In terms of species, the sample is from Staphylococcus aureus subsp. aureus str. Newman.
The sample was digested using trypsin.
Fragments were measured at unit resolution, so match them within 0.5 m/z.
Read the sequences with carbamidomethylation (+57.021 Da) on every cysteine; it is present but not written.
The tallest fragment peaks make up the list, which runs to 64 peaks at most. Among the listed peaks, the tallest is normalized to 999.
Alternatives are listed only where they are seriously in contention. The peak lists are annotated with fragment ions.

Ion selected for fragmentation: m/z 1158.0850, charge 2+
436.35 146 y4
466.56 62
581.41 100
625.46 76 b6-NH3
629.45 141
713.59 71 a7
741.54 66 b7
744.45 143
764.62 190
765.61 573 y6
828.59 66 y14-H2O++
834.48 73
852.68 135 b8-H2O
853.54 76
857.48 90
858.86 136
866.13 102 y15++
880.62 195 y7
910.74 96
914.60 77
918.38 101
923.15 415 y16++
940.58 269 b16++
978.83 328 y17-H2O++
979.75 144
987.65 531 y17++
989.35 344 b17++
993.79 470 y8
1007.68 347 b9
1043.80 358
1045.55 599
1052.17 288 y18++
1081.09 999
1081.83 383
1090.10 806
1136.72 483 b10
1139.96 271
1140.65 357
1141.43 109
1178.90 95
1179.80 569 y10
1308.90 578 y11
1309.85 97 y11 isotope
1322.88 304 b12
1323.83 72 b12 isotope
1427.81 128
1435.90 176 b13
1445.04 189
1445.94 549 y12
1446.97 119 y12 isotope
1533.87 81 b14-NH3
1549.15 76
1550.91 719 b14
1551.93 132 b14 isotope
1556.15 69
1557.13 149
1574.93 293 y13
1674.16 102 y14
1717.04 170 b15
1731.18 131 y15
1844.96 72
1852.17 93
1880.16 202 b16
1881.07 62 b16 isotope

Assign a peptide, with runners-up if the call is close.
LVEENGVEHEGELDR(+10)YPLAK(+8)
Conf.: very strong

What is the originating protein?
DNA-directed RNA polymerase subunit beta (rpoB, A6QEJ4), residues 694 to 713.

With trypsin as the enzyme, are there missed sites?
No missed cleavages.